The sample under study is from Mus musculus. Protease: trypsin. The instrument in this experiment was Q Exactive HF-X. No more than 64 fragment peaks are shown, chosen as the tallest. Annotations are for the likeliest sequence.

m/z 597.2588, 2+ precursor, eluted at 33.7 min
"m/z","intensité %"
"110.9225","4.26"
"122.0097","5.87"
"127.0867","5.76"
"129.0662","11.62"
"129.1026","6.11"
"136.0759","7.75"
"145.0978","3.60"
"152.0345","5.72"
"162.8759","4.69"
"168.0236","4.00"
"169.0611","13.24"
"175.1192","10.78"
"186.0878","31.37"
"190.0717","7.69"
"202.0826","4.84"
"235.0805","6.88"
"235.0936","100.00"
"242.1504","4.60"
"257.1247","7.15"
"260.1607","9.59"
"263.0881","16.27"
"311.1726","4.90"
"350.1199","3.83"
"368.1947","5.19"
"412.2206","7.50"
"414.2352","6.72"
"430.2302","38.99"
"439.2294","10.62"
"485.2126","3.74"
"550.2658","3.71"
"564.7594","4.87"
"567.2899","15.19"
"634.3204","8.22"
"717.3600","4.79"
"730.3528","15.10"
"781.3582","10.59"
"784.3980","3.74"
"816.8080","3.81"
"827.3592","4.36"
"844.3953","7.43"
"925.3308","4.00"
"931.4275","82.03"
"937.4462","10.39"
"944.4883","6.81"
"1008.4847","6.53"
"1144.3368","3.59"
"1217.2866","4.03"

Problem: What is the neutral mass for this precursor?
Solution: The value is 1192.503 Da, the product of (m/z − 1.00728) and 2.

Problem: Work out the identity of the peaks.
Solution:
  175.1192 y1
  439.2294 y3
  567.2899 y4
  730.3528 y5
  844.3953 y6
  931.4275 y7
  263.0881 b2
  350.1199 b3
  550.2658 y4-NH3
  122.0097 a1
  235.0936 a2
  202.0826 internal-SN
  136.0759 immonium Y

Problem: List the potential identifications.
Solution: C[+45.9877]LSNYQTYR 0.99

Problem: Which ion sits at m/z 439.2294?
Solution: The peak at m/z 439.2294 is assigned to y3, which represents the last 3 residues (TYR), charge 1+.